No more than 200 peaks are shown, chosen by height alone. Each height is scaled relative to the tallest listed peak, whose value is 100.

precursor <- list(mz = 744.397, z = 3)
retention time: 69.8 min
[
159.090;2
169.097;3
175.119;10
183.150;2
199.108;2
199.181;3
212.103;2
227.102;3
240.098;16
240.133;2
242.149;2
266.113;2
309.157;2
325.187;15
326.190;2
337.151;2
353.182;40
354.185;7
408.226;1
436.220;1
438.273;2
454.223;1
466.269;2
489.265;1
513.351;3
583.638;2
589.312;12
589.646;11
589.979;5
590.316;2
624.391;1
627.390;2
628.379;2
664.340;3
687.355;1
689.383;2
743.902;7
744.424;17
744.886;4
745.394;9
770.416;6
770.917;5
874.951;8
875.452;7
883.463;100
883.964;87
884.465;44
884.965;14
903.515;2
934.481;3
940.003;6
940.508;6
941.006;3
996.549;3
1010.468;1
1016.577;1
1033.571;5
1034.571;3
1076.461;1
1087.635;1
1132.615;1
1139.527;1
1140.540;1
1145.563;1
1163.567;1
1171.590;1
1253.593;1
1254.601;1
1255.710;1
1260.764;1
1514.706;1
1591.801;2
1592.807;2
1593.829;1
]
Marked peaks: 175.12 y1, 199.11 PE-CO internal, 212.10 a2, 227.10 PE internal, 240.10 b2, 242.15 QL internal, 325.19 a3, 326.19 a3 isotope, 353.18 b3, 354.19 b3 isotope, 438.27 a4, 466.27 b4, 513.35 y4, 627.39 y5, 664.34 y11^2+, 770.42 y13^2+, 770.92 y13^2+ isotope, 874.95 y15-NH3^2+, 875.45 y15-NH3^2+ isotope, 883.46 y15^2+, 883.96 y15^2+ isotope, 884.47 y15^2+ 2nd isotope, 884.97 y15^2+ 3rd isotope, 940.00 y16^2+, 940.51 y16^2+ isotope, 941.01 y16^2+ 2nd isotope, 996.55 y17^2+
Leading candidate: [-17.0265]-QQLLPELVRNGDEENPLKR (very high)
Molecular formula: C96H159N29O32 | Calculated monoisotopic mass: 2230.1706 Da | Matched intensity: 75% | Backbone bonds with an ion: 8 of 18 | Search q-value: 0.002 | Source protein: RNA-binding protein 5 (Rbm5, Q91YE7) | Position in protein: 596-614 | Stretches of unproven order: Q1-Q2, P5-E6, L7-V8, R9-E14, P16-K18

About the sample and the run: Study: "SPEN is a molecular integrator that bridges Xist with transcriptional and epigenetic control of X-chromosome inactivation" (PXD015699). Organism(s): Mus musculus. Peptides were generated by digestion with trypsin. Recorded with HCD fragmentation (instrument: Q Exactive HF-X).